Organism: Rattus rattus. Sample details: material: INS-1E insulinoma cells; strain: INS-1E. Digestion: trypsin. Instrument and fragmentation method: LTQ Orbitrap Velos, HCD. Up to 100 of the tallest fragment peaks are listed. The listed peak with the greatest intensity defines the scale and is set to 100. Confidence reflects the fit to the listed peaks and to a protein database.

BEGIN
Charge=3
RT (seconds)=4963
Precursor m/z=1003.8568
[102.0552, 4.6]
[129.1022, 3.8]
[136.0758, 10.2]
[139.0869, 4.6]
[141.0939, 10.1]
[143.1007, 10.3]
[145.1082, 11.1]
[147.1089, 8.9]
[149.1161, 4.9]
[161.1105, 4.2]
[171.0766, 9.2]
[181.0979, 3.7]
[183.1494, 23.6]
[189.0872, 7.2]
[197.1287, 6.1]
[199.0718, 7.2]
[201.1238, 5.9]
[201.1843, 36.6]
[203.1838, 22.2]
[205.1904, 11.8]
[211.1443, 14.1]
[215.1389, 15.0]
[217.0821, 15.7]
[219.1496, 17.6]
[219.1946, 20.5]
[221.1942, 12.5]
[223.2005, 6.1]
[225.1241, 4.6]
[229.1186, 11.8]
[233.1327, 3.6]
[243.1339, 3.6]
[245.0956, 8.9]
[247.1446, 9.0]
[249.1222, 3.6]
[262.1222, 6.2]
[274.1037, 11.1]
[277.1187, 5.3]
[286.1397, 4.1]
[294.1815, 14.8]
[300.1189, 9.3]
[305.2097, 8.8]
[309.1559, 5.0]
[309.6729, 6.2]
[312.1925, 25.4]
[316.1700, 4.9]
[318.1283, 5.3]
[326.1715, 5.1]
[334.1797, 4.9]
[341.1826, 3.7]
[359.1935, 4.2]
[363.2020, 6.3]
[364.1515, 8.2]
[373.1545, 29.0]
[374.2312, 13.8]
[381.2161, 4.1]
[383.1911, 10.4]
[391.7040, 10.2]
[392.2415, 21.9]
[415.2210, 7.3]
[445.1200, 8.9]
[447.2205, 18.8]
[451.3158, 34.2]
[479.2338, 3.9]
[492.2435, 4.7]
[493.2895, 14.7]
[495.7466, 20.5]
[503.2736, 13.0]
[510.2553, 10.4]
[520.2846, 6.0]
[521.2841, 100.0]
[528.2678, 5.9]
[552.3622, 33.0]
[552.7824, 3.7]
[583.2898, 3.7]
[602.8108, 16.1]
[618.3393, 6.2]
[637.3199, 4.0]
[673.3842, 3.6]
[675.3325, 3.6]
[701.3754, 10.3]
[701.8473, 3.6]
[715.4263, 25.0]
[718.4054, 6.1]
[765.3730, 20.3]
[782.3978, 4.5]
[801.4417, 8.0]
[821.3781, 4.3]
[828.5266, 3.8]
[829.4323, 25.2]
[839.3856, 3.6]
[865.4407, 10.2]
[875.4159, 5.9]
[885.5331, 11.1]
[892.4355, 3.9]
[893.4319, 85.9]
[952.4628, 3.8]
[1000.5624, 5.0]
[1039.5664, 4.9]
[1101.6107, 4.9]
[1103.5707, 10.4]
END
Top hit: (+304.21)-SEPM(+15.99)QPLTSEFVELTDGLYTK(+304.21) (prob. 99%)
Modifications: an iTRAQ 8-plex tag on the N-terminus, oxidation on M4 and an iTRAQ 8-plex tag on K21
Chemical formula: C120[13C]14H213N29[15N]2O44S
Theoretical neutral mass: 3008.5514 Da
Matched intensity: 51%
Bond coverage: 13 of 20
Order taken from the database: P6-L7, T8-L14
Ion assignments: y1 451.3158; y2 552.3622; y3 715.4263; y4 828.5266; y5 885.5331; y6 1000.5624; y7 1101.6107; b1 392.2415; b2 521.2841; b3 618.3393; b4 765.3730; b5 893.4319; b7 1103.5707; b2-H2O 503.2736; b4-CH4SO 701.3754; b5-CH4SO 829.4323; b5-H2O 875.4159; b7-CH4SO 1039.5664; a2 493.2895; a5 865.4407; internal TDG 274.1037; internal DGL 286.1397; internal PLT-H2O 294.1815; internal TSE-H2O 300.1189; internal PLT 312.1925; internal TSE 318.1283; internal GLY 334.1797; internal SEF 364.1515; internal PM(+15.99)Q 373.1545; internal PLTSE 528.2678; internal PM(+15.99)QPL 583.2898; internal PLTSEF 675.3325; immonium E 102.0552; immonium Y 136.0758; cleaved tag 305.2097